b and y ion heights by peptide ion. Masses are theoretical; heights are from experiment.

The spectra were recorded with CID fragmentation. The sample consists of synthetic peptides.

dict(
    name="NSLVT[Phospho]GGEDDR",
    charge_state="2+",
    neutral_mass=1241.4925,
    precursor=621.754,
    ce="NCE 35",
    ms2=[(175.119,1,"y1+"),(202.082,11,"b2+"),(290.146,20,"y2+"),(296.122,2,"y5++"),(315.166,73,"b3+"),(405.173,16,"y3+"),(414.235,34,"b4+"),(415.140,10,"y7++"),(464.674,5,"y8++"),(521.216,32,"y9++"),(534.215,12,"y4+"),(564.732,33,"y10++"),(591.237,30,"y5+"),(595.249,16,"b5+"),(648.258,55,"y6+"),(652.270,4,"b6+"),(709.292,1,"b7+"),(829.272,100,"y7+"),(838.334,6,"b8+"),(928.341,84,"y8+"),(953.361,15,"b9+"),(1041.425,17,"y9+"),(1068.388,3,"b10+")]
)

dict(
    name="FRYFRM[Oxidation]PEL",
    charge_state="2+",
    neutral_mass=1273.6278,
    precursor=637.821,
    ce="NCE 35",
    ms2=[(261.145,2,"y2+"),(304.177,30,"b2+"),(307.658,3,"b4++"),(358.197,26,"y3+"),(385.708,42,"b5++"),(404.705,2,"y6++"),(459.226,67,"b6++"),(467.240,14,"b3+"),(505.233,19,"y4+"),(507.753,24,"b7++"),(564.287,29,"y8++"),(572.274,100,"b8++"),(614.309,15,"b4+"),(661.334,5,"y5+"),(770.410,18,"b5+"),(808.402,12,"y6+"),(917.445,4,"b6+"),(971.466,35,"y7+"),(1014.498,1,"b7+"),(1127.567,2,"y8+")]
)

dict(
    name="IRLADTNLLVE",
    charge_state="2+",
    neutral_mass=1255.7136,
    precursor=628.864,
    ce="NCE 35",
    ms2=[(247.129,23,"y2+"),(270.192,3,"b2+"),(360.213,5,"y3+"),(383.277,1,"b3+"),(392.719,1,"b7++"),(449.261,18,"b8++"),(454.314,4,"b4+"),(473.297,2,"y4+"),(505.803,31,"b9++"),(555.338,100,"b10++"),(569.341,26,"b5+"),(572.322,2,"y10++"),(587.340,2,"y5+"),(670.388,4,"b6+"),(688.388,3,"y6+"),(784.431,7,"b7+"),(874.452,3,"y8+"),(897.515,30,"b8+"),(987.536,2,"y9+"),(1010.599,79,"b9+"),(1109.668,15,"b10+")]
)

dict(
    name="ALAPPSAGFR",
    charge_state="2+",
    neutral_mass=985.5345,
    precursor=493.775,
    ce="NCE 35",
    ms2=[(185.128,8,"b2+"),(256.166,9,"b3+"),(366.195,100,"y7++"),(401.714,38,"y8++"),(634.331,3,"y6+"),(731.383,26,"y7+"),(802.421,13,"y8+")]
)

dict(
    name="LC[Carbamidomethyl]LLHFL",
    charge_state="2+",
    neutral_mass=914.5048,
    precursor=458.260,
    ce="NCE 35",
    ms2=[(274.122,54,"b2+"),(279.170,9,"y2+"),(387.206,14,"b3+"),(392.712,17,"b6++"),(401.718,8,"y6++"),(416.229,18,"y3+"),(500.290,3,"b4+"),(529.313,24,"y4+"),(637.349,10,"b5+"),(642.397,100,"y5+"),(784.417,3,"b6+"),(802.428,12,"y6+")]
)

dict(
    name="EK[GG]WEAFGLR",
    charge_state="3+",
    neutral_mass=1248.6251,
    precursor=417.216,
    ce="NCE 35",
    ms2=[(173.116,3,"y3++"),(175.119,11,"y1+"),(186.598,3,"b2++"),(246.650,48,"y4++"),(279.637,1,"b3++"),(282.169,25,"y5++"),(288.203,15,"y2+"),(344.158,6,"b4++"),(345.224,100,"y3+"),(346.690,20,"y6++"),(372.188,10,"b2+"),(379.677,25,"b5++"),(439.730,13,"y7++"),(453.211,21,"b6++"),(481.722,5,"b7++"),(492.293,94,"y4+"),(538.264,3,"b8++"),(558.267,4,"b3+"),(560.799,4,"y8++"),(563.330,26,"y5+"),(687.310,7,"b4+"),(758.347,11,"b5+")]
)

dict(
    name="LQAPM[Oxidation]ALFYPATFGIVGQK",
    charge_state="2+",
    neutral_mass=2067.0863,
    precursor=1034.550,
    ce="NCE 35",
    ms2=[(332.193,3,"y3+"),(431.261,5,"y4+"),(601.367,5,"y6+"),(628.312,4,"b6+"),(741.396,14,"b7+"),(748.435,5,"y7+"),(849.483,6,"y8+"),(878.461,100,"y16++"),(888.465,19,"b8+"),(913.979,35,"y17++"),(920.520,2,"y9+"),(978.008,1,"y18++"),(1017.573,94,"y10+"),(1051.528,13,"b9+"),(1180.636,60,"y11+"),(1219.618,2,"b11+"),(1320.666,2,"b12+"),(1327.704,51,"y12+"),(1440.789,12,"y13+"),(1467.734,2,"b13+"),(1511.826,6,"y14+"),(1637.840,2,"b15+"),(1736.908,2,"b16+"),(1755.914,4,"y16+"),(1826.951,1,"y17+")]
)

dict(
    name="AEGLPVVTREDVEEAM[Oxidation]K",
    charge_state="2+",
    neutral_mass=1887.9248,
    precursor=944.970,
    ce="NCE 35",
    ms2=[(294.148,5,"y2+"),(365.185,13,"y3+"),(371.193,5,"b4+"),(462.269,1,"b9++"),(468.245,2,"b5+"),(494.228,19,"y4+"),(526.790,1,"b10++"),(561.758,2,"y9++"),(567.314,4,"b6+"),(584.304,1,"b11++"),(612.282,1,"y10++"),(623.271,11,"y5+"),(633.838,2,"b12++"),(661.816,2,"y11++"),(666.382,3,"b7+"),(698.359,7,"b13++"),(711.351,2,"y12++"),(722.339,36,"y6+"),(759.877,78,"y13++"),(762.881,10,"b14++"),(767.430,3,"b8+"),(798.399,17,"b15++"),(816.419,9,"y14++"),(837.366,10,"y7+"),(844.930,100,"y15++"),(871.917,17,"b16++"),(909.451,13,"y16++"),(923.531,28,"b9+"),(966.408,3,"y8+"),(1052.573,12,"b10+"),(1122.510,6,"y9+"),(1167.600,73,"b11+"),(1223.557,15,"y10+"),(1266.669,32,"b12+"),(1322.626,9,"y11+"),(1395.711,50,"b13+"),(1421.694,3,"y12+"),(1518.747,38,"y13+"),(1524.754,48,"b14+"),(1595.791,36,"b15+"),(1742.827,8,"b16+")]
)

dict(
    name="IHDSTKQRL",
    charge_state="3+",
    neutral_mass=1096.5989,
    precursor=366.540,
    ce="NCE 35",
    ms2=[(132.102,5,"y1+"),(227.108,1,"b4++"),(251.150,20,"b2+"),(272.682,3,"y4++"),(277.632,1,"b5++"),(288.203,21,"y2+"),(323.206,16,"y5++"),(341.680,2,"b6++"),(366.722,1,"y6++"),(405.709,3,"b7++"),(416.262,16,"y3+"),(424.235,41,"y7++"),(453.209,2,"b4+"),(483.759,19,"b8++"),(492.765,100,"y8++"),(544.357,4,"y4+"),(554.257,3,"b5+")]
)

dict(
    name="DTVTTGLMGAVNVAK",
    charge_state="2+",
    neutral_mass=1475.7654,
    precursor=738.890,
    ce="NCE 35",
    ms2=[(217.082,2,"b2+"),(218.150,4,"y2+"),(316.150,3,"b3+"),(317.218,4,"y3+"),(417.198,4,"b4+"),(431.261,45,"y4+"),(451.760,1,"y9++"),(518.246,2,"b5+"),(530.330,20,"y5+"),(575.267,6,"b6+"),(581.318,6,"y12++"),(601.367,24,"y6+"),(630.853,24,"y13++"),(658.388,100,"y7+"),(681.376,11,"y14++"),(688.351,28,"b7+"),(789.429,55,"y8+"),(819.392,50,"b8+"),(876.413,14,"b9+"),(902.513,15,"y9+"),(947.450,17,"b10+"),(959.534,38,"y10+"),(1046.519,40,"b11+"),(1060.582,23,"y11+"),(1160.562,12,"b12+"),(1161.630,27,"y12+"),(1259.630,28,"b13+"),(1260.698,15,"y13+"),(1330.667,16,"b14+")]
)

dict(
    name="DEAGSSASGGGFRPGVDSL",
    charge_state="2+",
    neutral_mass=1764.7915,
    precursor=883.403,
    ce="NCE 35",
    ms2=[(316.114,2,"b3+"),(373.135,2,"b4+"),(460.167,3,"b5+"),(547.199,2,"b6+"),(587.304,78,"y6+"),(618.237,4,"b7+"),(697.339,1,"y15++"),(705.269,6,"b8+"),(716.826,12,"b16++"),(725.850,18,"y16++"),(743.405,36,"y7+"),(761.368,27,"y17++"),(762.290,5,"b9+"),(774.340,11,"b17++"),(817.856,18,"b18++"),(819.312,6,"b10+"),(825.890,2,"y18++"),(890.473,6,"y8+"),(947.495,11,"y9+"),(1004.516,13,"y10+"),(1023.401,13,"b12+"),(1061.537,31,"y11+"),(1148.569,38,"y12+"),(1179.503,100,"b13+"),(1219.607,14,"y13+"),(1306.639,11,"y14+"),(1333.577,1,"b15+"),(1393.671,3,"y15+"),(1432.645,7,"b16+"),(1450.692,3,"y16+")]
)

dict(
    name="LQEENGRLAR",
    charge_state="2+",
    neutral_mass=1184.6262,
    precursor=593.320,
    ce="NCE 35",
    ms2=[(175.119,29,"y1+"),(242.150,29,"b2+"),(246.156,11,"y2+"),(286.685,4,"y5++"),(343.706,64,"y6++"),(359.240,39,"y3+"),(371.193,14,"b3+"),(408.228,79,"y7++"),(470.746,7,"b8++"),(472.749,29,"y8++"),(500.235,11,"b4+"),(506.265,11,"b9++"),(515.341,11,"y4+"),(536.778,32,"y9++"),(572.363,43,"y5+"),(614.278,4,"b5+"),(686.406,29,"y6+"),(815.448,14,"y7+"),(827.401,25,"b7+"),(940.485,14,"b8+"),(944.491,18,"y8+"),(1011.522,100,"b9+")]
)